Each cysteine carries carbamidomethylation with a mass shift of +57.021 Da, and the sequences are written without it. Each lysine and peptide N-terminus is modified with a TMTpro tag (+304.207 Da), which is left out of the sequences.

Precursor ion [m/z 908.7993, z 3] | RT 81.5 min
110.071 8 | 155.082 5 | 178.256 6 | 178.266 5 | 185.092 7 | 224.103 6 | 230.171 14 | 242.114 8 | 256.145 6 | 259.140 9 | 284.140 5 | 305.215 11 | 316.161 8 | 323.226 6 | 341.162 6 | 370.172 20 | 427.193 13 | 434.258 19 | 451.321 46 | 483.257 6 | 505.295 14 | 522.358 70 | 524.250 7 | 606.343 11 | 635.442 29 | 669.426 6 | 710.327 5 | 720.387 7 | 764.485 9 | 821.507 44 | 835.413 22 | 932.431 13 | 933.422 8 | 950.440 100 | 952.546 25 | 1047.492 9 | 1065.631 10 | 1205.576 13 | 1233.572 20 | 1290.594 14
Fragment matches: 451.321: y_1 +K | 522.358: y_2 +A | 635.442: y_3 +I | 764.485: y_4 +E | 821.507: y_5 +G | 952.546: y_6 +M | 1065.631: y_7 +L | 434.258: b_1 +E | 505.295: b_2 +A | 606.343: b_3 +T | 720.387: b_4 +N | 835.413: b_5 +D | 950.440: b_6 +D | 1047.492: b_7 +P | 1233.572: b_8 +W | 1290.594: b_9 +G | 932.431: b_6-H2O | 933.422: b_6-NH3 | 1205.576: a_8 | 155.082: int(GP) | 185.092: int(PS) | 224.103: int(GPS-H2O) | 242.114: int(GPS) | 256.145: int(PW-CO) | 284.140: int(PW) | 341.162: int(PWG) | 370.172: int(PSGQ) | 483.257: int(PSGQL) | 305.215: tag ion
Shortlist: {"EATNDDPWGPSGQLMGEIAK": 0.99}
Elemental formula: C106[13C]14H188N26[15N]4O39S
Theoretical neutral mass: 2723.3722 Da
Explained intensity: 87%
Backbone bonds with an ion: 16 of 19
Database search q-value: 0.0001
Precursor neutral mass: 2723.376 Da
Order taken from the database: P10-Q13

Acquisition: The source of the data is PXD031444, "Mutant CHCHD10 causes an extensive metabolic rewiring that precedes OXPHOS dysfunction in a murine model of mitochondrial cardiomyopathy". The sample was sourced from Mus musculus. Sample details: material: heart. The sample was digested using trypsin. Data were collected with HCD fragmentation on Orbitrap Fusion Lumos.